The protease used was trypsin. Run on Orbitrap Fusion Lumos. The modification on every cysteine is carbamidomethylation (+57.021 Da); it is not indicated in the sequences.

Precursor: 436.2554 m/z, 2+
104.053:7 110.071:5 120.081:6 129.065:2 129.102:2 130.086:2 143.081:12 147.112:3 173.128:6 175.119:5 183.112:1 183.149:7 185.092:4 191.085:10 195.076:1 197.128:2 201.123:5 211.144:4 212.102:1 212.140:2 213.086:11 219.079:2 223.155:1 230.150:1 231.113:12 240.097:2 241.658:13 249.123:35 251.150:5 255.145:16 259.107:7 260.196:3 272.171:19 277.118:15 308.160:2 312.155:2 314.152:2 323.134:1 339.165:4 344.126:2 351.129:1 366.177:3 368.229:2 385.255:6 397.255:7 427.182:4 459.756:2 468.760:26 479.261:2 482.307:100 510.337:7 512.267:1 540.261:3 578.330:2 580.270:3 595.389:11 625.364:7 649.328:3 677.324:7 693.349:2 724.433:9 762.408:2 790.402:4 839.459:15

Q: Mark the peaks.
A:
- 120.081: imm F
- 175.119: y1
- 183.149: internal-IP-28
- 211.144: internal-IP
- 241.658: y4^2
- 249.123: a2
- 255.145: y2-17
- 259.107: b2-18
- 272.171: y2
- 277.118: b2
- 368.229: y3-17
- 385.255: y3
- 482.307: y4
- 595.389: y5

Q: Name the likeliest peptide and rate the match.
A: EFIPLPR
Chance of being right: 99%
Other candidates: -

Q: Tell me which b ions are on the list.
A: b2.